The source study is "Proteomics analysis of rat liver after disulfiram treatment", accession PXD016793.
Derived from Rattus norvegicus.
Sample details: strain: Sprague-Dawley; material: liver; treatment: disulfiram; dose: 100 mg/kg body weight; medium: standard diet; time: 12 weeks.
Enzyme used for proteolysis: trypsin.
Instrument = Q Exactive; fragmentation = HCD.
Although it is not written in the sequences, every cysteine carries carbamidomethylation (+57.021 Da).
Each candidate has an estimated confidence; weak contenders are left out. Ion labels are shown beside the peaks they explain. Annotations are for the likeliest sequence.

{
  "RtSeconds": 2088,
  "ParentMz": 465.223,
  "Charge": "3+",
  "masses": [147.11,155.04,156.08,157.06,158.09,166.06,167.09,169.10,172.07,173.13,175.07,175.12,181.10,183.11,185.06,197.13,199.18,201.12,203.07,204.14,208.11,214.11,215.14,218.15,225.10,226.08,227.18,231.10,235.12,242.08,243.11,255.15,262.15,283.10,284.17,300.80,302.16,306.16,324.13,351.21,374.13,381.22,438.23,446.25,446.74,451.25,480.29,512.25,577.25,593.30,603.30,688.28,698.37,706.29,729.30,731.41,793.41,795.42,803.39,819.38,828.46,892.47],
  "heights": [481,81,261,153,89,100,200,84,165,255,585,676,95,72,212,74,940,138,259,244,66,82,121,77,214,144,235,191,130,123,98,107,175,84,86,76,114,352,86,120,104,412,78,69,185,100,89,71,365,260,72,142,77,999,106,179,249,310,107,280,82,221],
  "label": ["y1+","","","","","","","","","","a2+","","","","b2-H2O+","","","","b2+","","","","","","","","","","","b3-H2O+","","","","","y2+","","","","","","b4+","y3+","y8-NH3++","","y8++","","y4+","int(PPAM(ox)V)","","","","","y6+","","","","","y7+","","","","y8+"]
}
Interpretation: DSGNQPPAM(ox)VPHK
Match confidence: secure, 99%
Molecular formula: C58H92N18O20S
Cleavages seen: 9 of 12
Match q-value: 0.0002
Protein: Glutathione S-transferase kappa 1 (Gstk1, P24473)
Species: Rattus norvegicus
Order taken from the database: D1-S2, G3-N4, A8-M9